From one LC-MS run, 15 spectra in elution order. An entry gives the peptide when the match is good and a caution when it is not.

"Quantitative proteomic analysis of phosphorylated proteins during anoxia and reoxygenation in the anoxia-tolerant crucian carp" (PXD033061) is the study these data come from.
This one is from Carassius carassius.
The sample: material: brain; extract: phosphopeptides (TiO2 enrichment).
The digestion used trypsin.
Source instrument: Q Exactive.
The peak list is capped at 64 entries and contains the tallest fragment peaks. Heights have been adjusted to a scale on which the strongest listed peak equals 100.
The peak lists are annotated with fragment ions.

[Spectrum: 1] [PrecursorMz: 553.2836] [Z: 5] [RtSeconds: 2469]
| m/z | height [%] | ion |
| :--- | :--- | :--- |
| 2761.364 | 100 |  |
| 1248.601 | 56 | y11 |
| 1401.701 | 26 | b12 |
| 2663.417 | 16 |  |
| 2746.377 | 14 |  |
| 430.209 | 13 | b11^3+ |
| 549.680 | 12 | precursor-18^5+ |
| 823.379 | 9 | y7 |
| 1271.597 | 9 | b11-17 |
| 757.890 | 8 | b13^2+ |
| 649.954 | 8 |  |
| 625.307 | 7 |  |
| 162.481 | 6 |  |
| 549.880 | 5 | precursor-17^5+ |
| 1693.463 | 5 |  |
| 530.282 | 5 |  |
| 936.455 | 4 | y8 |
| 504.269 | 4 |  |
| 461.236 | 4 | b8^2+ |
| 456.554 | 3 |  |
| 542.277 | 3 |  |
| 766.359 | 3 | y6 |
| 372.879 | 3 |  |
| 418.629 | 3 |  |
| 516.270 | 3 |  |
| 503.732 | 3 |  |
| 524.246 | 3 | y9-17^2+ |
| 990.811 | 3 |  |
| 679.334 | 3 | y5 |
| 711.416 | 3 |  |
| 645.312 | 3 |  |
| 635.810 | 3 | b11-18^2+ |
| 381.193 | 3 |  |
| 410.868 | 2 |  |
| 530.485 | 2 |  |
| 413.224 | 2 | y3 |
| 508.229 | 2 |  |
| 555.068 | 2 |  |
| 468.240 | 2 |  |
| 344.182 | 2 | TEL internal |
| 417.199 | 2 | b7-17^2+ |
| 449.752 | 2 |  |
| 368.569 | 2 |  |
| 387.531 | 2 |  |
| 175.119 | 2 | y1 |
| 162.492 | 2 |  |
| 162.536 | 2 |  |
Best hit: RRSS[Phospho]ALVAHTELLPSQLGSHETHR
Est. probability: 0.40
Runners-up: RRS[Phospho]SALVAHTELLPSQLGSHETHR (confidence 0.40); RRSSALVAHT[Phospho]ELLPSQLGSHETHR (confidence 0.05)

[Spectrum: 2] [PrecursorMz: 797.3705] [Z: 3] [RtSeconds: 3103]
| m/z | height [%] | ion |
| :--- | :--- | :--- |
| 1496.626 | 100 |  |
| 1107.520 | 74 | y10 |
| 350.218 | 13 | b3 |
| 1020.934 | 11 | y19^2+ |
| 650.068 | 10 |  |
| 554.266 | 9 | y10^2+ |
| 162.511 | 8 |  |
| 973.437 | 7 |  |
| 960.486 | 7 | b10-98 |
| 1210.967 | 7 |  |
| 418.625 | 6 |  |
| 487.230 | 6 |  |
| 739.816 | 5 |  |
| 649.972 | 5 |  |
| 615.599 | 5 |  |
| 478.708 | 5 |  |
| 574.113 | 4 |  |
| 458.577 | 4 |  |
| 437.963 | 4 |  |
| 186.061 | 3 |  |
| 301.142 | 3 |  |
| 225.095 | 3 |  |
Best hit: LVHSGPDKGS[Phospho]PQPGGELC[Carbamidomethyl]FATR
Est. probability: 0.50
Runners-up: LVHS[Phospho]GPDKGSPQPGGELC[Carbamidomethyl]FATR (confidence 0.05)

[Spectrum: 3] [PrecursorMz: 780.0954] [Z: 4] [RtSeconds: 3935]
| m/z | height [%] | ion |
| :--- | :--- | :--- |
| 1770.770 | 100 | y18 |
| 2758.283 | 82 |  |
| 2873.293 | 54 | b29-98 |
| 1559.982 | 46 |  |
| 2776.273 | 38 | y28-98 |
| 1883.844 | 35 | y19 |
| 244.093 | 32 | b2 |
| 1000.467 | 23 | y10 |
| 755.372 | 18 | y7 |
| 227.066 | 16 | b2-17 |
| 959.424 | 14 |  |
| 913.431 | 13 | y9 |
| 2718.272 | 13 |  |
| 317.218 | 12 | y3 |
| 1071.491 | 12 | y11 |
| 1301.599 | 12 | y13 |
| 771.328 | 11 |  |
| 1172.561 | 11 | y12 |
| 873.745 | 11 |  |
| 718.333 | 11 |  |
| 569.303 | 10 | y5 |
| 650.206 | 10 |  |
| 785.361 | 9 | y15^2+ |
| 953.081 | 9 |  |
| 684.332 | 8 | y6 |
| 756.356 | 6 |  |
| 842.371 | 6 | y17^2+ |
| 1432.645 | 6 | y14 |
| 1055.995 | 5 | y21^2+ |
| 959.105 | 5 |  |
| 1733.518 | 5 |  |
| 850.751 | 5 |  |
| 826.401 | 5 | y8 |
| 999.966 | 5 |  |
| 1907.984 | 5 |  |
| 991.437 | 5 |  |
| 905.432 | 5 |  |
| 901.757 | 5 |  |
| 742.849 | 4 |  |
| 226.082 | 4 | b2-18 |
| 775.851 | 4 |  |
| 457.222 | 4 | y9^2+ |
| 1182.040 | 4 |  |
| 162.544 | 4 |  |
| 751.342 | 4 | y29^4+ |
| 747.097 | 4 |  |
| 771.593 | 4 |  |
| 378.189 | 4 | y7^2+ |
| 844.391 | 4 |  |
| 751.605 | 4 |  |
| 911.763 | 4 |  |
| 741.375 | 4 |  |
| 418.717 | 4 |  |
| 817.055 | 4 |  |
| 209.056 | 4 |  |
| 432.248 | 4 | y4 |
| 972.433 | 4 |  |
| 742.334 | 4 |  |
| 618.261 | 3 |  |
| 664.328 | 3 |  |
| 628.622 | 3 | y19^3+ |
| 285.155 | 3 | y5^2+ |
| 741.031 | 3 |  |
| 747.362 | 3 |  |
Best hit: DQGTS[Phospho]TSHLNLISGGHMETASSAADHDGIK
Est. probability: 0.35
Runners-up: DQGT[Phospho]STSHLNLISGGHMETASSAADHDGIK (confidence 0.25); DQGTSTS[Phospho]HLNLISGGHMETASSAADHDGIK (confidence 0.20); DQGTST[Phospho]SHLNLISGGHMETASSAADHDGIK (confidence 0.15)
Source protein: Protein FAM171A2 isoform X1 (fam171a2a, A0A6P6JZQ3)

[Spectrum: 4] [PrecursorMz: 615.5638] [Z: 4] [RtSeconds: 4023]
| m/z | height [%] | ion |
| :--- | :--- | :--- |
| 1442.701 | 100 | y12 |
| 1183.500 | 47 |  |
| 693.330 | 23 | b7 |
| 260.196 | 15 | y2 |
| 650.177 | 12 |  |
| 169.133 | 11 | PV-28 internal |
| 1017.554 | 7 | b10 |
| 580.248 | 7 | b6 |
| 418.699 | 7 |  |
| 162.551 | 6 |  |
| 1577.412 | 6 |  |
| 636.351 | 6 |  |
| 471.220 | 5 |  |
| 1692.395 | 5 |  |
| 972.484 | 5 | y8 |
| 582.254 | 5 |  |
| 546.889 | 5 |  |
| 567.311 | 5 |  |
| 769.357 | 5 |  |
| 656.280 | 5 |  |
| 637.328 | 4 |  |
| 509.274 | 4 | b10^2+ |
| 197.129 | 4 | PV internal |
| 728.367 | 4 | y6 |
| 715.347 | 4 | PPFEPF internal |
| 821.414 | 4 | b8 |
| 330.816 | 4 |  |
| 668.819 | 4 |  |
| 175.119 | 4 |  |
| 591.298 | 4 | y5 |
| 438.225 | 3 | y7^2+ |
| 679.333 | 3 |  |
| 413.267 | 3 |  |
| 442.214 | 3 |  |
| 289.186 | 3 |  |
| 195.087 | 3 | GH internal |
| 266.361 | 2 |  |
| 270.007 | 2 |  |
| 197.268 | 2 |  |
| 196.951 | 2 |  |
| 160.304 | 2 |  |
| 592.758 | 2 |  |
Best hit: GQGHAEIKPVPPFEPFHSEDLK
Est. probability: 0.90
Mods: none; Theoretical neutral mass: 2458.2281 Da; Precursor error: -0.8 ppm; Share of listed intensity explained: 56%; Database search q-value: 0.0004; Source protein: Zinc finger protein 862-like isoform X1 (LOC113066688, A0A6P6MD51)

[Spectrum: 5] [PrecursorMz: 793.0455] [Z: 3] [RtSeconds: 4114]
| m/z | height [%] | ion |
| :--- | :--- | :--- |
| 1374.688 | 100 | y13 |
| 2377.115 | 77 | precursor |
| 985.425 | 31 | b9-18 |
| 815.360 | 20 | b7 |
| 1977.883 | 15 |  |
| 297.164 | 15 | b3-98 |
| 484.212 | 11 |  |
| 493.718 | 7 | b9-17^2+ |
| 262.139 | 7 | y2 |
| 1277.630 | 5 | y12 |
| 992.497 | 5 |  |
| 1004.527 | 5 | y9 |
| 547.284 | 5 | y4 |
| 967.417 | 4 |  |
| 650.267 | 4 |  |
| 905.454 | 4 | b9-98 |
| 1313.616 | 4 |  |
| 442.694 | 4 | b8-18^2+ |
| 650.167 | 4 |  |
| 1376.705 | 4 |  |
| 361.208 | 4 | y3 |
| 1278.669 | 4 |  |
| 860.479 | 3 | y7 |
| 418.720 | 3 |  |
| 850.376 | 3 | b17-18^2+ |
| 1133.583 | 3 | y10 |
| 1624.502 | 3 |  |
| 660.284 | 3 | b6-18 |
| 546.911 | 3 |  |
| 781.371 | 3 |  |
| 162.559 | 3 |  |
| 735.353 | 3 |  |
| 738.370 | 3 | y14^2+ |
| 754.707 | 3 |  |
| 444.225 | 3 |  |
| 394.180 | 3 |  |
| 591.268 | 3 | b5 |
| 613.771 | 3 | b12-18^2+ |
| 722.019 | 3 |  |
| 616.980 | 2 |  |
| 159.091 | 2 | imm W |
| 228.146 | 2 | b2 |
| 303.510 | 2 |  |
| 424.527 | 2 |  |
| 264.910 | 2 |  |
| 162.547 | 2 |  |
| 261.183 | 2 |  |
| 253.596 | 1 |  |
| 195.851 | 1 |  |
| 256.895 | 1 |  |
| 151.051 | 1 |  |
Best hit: RAS[Phospho]PVSHSTPGSEGSSLLWVDK
Est. probability: 0.99
Mods: phosphorylation on S3; Theoretical neutral mass: 2376.1111 Da; Precursor error: +1.5 ppm; Share of listed intensity explained: 75%; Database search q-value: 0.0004; Source protein: Replication factor C subunit 1 (LOC113044266, A0A6P6JJV5)

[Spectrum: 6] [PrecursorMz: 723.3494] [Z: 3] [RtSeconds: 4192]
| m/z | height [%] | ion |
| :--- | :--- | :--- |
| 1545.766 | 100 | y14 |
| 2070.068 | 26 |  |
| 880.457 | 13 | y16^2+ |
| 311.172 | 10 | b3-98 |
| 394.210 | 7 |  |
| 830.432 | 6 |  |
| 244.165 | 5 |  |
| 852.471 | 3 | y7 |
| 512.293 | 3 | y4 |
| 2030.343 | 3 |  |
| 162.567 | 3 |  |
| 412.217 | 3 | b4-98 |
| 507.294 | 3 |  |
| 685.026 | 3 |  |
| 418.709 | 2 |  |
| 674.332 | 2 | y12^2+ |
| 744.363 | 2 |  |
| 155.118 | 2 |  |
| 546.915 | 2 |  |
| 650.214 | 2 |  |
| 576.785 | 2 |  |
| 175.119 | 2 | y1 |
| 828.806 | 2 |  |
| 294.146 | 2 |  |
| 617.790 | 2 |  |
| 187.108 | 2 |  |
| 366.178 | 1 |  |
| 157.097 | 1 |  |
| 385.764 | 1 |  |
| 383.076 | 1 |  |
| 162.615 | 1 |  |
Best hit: S[Phospho]LQTLPTSSSSFKPDSLHR
Est. probability: 0.90
Mods: phosphorylation on S1; Theoretical neutral mass: 2167.0311 Da; Precursor error: -2.2 ppm; Share of listed intensity explained: 63%; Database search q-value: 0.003

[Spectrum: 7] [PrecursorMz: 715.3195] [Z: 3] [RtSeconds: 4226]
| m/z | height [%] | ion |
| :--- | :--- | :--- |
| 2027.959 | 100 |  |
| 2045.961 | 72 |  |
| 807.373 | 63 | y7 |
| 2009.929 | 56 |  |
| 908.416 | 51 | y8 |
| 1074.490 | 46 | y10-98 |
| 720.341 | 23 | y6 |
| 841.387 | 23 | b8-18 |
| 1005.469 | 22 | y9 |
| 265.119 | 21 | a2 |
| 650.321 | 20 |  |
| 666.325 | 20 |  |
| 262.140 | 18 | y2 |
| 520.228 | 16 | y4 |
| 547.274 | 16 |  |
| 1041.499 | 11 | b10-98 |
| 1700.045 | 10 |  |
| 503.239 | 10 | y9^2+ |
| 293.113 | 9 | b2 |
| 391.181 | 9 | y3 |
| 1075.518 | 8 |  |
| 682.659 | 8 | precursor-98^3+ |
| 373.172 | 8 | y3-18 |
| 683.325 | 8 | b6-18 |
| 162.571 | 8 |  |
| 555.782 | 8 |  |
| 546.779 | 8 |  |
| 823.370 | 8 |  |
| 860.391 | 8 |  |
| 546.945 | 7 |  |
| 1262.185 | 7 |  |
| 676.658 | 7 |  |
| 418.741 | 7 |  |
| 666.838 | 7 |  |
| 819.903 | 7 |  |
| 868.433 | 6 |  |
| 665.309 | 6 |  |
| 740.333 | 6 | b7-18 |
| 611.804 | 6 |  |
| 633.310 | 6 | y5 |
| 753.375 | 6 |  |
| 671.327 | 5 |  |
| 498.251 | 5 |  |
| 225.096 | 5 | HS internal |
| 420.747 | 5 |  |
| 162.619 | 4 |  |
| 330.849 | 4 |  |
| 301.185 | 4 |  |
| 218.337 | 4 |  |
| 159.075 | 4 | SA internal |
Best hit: EYLHSAGTIS[Phospho]PTSSLEEDK
Est. probability: 0.65
Runners-up: EYLHS[Phospho]AGTISPTSSLEEDK (confidence 0.20); EYLHSAGT[Phospho]ISPTSSLEEDK (confidence 0.10)

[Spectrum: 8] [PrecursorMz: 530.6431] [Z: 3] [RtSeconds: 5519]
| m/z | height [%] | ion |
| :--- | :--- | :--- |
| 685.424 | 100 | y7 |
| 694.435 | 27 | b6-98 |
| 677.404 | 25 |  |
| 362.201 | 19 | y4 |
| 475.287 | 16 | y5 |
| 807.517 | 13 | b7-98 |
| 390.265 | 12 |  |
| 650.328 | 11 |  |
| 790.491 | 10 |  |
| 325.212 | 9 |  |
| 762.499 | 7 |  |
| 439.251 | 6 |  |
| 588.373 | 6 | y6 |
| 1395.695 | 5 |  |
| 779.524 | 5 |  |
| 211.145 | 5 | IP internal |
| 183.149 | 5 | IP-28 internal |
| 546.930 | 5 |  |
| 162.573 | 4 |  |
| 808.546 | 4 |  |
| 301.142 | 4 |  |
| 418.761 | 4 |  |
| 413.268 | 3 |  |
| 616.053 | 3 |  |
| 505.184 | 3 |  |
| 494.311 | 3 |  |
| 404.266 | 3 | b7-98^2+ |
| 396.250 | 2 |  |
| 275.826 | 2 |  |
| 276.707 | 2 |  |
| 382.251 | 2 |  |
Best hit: RKLS[Phospho]LNIPIITGGK
Est. probability: 0.90
Mods: phosphorylation on S4; Theoretical neutral mass: 1588.9066 Da; Precursor error: +0.6 ppm; Share of listed intensity explained: 59%; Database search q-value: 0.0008

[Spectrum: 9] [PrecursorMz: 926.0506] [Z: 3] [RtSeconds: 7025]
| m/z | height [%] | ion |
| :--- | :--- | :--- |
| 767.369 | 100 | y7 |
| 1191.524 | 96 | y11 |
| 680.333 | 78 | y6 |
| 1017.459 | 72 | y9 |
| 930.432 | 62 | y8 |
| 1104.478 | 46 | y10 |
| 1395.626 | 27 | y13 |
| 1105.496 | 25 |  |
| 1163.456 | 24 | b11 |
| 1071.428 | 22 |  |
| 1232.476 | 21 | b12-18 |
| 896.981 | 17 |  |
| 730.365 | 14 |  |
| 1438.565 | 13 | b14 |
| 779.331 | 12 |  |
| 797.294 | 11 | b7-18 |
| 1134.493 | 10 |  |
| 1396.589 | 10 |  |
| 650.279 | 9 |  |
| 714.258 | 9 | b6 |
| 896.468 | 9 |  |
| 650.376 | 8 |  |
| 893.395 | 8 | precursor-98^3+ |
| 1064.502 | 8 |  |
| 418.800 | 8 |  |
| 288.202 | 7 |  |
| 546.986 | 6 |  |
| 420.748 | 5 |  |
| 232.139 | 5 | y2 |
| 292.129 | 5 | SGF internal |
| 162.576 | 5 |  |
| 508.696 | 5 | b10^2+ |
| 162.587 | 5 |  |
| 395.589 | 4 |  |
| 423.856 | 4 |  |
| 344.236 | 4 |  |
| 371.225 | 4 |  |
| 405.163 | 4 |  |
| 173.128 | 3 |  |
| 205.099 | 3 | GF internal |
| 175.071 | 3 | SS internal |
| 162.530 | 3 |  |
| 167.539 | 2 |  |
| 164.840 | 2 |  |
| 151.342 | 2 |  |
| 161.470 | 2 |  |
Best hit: RGS[Phospho]FDATGSGFSMGFSSSYSPTSYGR
Est. probability: 0.85
Mods: phosphorylation on S3; Theoretical neutral mass: 2775.1272 Da; Precursor error: +1.0 ppm; Share of listed intensity explained: 73%; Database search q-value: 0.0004

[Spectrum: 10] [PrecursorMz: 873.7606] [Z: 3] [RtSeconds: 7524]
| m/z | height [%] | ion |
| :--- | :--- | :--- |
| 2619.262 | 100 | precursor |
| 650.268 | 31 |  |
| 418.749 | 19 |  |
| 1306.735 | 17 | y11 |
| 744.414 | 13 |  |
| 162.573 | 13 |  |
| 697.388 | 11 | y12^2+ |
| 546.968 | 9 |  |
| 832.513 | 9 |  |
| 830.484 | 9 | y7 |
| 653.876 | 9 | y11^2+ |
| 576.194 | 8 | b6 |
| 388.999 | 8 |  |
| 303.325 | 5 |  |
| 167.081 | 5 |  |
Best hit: NDGSSDKPFFMSPELHQILSIEK
Est. probability: 0.60

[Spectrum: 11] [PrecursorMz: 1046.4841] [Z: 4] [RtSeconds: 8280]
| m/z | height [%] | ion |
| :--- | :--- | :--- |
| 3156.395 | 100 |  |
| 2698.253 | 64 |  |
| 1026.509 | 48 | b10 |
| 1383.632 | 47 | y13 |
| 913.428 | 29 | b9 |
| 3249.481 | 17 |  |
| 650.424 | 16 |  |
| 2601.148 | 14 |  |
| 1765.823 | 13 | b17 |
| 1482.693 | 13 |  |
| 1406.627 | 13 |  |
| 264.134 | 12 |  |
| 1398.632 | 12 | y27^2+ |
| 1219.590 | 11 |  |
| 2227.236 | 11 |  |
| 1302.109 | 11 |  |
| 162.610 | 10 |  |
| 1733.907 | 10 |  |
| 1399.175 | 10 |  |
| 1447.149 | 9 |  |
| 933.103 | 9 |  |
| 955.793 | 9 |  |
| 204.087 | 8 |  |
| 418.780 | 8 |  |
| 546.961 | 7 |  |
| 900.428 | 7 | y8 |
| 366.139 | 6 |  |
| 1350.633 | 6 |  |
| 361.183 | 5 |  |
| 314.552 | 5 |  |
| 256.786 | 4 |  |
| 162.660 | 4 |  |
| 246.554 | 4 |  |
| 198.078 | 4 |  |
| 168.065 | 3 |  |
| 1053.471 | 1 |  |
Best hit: LPSVEDSANLPPS[Phospho]PPPSPAAEHFGPLDPDVGDEEEAGPLR
Est. probability: 0.45
Runners-up: LPSVEDSANLPPSPPPS[Phospho]PAAEHFGPLDPDVGDEEEAGPLR (confidence 0.15)

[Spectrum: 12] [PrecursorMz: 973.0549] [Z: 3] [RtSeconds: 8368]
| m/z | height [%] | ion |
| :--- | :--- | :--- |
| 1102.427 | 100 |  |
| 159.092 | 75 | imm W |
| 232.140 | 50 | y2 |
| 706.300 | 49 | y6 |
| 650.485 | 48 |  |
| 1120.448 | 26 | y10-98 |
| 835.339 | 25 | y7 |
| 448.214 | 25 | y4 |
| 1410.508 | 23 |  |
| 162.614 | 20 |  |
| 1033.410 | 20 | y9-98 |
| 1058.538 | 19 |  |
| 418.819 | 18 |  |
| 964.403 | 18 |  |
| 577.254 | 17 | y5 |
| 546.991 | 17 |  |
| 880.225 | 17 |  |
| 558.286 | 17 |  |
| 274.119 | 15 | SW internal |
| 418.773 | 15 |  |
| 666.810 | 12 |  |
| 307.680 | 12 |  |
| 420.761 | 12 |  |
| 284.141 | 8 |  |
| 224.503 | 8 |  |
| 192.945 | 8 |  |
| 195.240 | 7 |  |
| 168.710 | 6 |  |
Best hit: DSWGSFVDKNVYDWSS[Phospho]EEEETDGR
Est. probability: 0.75
Runners-up: DSWGSFVDKNVYDWS[Phospho]SEEEETDGR (confidence 0.10)

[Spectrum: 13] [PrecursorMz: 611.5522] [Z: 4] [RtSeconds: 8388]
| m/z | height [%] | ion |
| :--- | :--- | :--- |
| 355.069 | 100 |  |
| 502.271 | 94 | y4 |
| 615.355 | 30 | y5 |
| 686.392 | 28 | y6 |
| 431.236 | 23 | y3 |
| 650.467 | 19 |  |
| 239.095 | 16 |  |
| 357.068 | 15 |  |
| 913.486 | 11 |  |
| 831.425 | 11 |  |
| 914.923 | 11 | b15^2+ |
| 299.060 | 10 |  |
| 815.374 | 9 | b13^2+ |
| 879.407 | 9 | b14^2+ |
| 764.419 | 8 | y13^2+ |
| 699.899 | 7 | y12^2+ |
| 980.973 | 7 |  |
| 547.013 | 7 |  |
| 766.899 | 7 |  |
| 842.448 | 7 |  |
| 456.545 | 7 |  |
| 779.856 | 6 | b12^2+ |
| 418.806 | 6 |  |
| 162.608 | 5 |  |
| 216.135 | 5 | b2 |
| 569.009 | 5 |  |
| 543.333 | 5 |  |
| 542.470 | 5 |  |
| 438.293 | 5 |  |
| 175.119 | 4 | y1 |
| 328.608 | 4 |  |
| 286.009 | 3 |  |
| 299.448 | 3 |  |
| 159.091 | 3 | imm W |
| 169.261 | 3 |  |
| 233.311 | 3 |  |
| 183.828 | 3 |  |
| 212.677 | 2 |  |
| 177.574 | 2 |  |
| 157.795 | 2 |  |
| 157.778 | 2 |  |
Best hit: SKT[Phospho]FDWAEFRPIAQALAQQR
Est. probability: 0.85
Runners-up: S[Phospho]KTFDWAEFRPIAQALAQQR (confidence 0.15)
Mods: phosphorylation on T3; Theoretical neutral mass: 2442.1845 Da; Precursor error: -2.0 ppm; Share of listed intensity explained: 47%; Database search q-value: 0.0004; Source protein: Myosin phosphatase Rho-interacting protein isoform X1 (LOC113112024, A0A6P6QIA1)

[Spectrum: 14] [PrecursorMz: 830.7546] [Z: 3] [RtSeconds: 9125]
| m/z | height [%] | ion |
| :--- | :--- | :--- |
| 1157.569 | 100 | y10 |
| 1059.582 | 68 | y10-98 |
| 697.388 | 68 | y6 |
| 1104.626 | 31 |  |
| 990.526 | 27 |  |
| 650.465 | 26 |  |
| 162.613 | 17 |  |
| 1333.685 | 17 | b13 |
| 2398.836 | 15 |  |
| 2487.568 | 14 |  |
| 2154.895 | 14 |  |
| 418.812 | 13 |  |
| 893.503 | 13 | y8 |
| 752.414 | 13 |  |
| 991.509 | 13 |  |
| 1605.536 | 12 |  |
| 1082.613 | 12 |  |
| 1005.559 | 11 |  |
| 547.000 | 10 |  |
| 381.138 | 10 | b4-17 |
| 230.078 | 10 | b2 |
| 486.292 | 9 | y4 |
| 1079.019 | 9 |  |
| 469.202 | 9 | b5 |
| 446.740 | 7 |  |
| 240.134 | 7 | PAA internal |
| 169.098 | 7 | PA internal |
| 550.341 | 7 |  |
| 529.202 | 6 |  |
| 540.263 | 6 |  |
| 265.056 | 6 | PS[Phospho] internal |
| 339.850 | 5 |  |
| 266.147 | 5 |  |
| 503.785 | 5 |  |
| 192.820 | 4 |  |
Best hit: NDPAALMASLHLVPS[Phospho]PVPNPEIK
Est. probability: 0.90
Mods: phosphorylation on S15; Theoretical neutral mass: 2489.2389 Da; Precursor error: +1.2 ppm; Share of listed intensity explained: 53%; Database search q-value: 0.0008

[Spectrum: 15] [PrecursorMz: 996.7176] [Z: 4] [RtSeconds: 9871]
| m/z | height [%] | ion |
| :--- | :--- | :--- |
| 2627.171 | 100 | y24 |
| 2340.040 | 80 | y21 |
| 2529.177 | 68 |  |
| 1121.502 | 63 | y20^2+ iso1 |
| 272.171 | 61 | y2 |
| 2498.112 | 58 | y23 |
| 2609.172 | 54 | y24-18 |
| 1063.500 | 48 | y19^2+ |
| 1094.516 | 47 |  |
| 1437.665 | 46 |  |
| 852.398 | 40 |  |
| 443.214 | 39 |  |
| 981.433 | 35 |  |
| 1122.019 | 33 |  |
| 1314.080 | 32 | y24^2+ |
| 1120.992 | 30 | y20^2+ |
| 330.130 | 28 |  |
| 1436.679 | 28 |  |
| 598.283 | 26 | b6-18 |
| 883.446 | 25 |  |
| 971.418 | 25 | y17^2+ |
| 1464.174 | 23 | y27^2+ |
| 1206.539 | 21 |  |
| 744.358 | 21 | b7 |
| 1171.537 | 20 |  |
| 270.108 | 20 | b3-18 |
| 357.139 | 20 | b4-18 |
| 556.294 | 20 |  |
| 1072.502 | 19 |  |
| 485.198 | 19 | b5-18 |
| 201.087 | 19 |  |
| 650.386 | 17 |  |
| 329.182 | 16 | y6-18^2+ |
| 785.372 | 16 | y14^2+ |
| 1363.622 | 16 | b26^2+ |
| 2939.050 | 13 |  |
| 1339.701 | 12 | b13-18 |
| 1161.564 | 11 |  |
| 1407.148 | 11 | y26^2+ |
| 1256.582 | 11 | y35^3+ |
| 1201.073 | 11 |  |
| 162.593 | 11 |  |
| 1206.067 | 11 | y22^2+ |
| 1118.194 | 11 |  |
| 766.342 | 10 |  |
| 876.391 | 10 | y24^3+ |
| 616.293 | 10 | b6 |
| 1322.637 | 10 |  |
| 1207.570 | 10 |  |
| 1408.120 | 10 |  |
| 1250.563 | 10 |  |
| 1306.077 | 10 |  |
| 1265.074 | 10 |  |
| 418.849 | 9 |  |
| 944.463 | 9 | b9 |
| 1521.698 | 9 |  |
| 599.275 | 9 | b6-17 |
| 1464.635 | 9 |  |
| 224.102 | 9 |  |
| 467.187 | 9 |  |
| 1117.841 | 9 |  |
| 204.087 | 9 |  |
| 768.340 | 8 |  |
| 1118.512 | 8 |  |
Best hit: ESASQIQSLLNSVESAVDAIDEQHSSVGSY[Phospho]PSKTSPR
Est. probability: 0.55
Runners-up: ESASQIQSLLNSVESAVDAIDEQHSSVGSYPSKTS[Phospho]PR (confidence 0.25)